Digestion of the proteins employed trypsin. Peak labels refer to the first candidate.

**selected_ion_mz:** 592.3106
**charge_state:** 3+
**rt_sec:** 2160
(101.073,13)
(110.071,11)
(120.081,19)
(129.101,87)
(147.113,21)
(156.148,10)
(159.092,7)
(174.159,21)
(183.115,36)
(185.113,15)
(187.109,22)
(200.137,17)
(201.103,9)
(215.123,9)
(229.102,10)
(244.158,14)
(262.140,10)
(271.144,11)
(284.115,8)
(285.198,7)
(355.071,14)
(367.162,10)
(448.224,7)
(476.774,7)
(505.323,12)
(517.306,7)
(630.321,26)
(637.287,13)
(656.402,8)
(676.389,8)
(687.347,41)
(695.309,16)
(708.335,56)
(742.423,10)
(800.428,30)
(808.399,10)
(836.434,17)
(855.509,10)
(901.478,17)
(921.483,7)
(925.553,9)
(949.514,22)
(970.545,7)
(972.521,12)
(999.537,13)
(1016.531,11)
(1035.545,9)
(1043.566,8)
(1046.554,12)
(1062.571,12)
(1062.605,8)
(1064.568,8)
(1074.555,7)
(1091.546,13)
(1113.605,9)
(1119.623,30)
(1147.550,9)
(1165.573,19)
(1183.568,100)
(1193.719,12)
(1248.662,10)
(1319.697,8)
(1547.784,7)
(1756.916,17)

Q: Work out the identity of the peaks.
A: 147.113 = y1 +K | 262.140 = y2 +D | 448.224 = y3 +W | 708.335 = y5 +PY | 836.434 = y6 +K | 949.514 = y7 +L | 1062.605 = y8 +I | 1119.623 = y9 +G | 1248.662 = y10 +E | 1319.697 = y11 +A | 1547.784 = y13 +NN | 129.101 = y1-H2O | 695.309 = b7-H2O | 808.399 = b8-H2O | 921.483 = b9-H2O | 200.137 = a2 | 159.092 = imm W

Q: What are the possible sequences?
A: QVNNAEGILKPYWDK (99%)
Apparently also in the isolation window: DPATLPWGAEK (2+, m/z 592.80): 687.347 = y6 | 800.428 = y7 | 901.478 = y8 | 972.521 = y9